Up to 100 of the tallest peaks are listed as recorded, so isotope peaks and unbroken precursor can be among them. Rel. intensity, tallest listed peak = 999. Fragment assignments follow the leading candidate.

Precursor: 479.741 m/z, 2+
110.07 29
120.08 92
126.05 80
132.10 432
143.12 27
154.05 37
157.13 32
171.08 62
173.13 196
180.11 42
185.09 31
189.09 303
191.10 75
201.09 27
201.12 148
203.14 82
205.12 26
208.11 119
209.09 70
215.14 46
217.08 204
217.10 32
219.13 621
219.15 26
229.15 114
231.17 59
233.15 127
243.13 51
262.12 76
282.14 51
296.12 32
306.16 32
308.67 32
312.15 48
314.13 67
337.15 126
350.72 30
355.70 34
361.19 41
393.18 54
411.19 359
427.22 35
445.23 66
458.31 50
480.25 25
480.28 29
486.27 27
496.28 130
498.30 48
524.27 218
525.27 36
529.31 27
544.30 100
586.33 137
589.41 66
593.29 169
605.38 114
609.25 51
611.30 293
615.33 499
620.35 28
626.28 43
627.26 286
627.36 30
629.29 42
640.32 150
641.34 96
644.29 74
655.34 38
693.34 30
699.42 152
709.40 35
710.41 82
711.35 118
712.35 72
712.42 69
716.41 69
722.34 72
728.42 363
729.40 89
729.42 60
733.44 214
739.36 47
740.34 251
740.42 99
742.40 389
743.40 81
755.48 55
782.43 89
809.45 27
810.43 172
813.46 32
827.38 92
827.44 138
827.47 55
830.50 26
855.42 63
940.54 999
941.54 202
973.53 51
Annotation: 132.10 = y1, 189.09 = a2, 201.12 = y2-18, 217.08 = b2, 219.13 = y2, 282.14 = int. PPS, 296.12 = b3-18, 314.13 = b3, 393.18 = b4-18, 411.19 = b4, 427.22 = int. PSEI, 524.27 = int. PPSEI, 525.27 = int. PPSEI iso1, 609.25 = b6-18, 611.30 = int. PPSEIS, 627.26 = b6, 712.35 = a7, 722.34 = b7-18, 740.34 = b7, 742.40 = y7, 743.40 = y7 iso1, 827.38 = b8
Suggested sequence: SEPPSEISL
Confidence in the match: 99%
Also possible: none found
Protein: Coatomer subunit beta (COPB1, P53618)
Position in protein: 18-26
Species: Homo sapiens
Neutral mass: 957.467 Da
Order not shown by the fragments: S1-E2, S5-E6

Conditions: In terms of species, the sample is from Homo sapiens. Sample conditions: material: primary tumor tissue (colon); clinical group: colorectal adenocarcinoma; extract: HLA class I peptides (W6/32 immunoprecipitation). Measurement was carried out with no protease digestion. What were the spectra measured on? Orbitrap Ascend.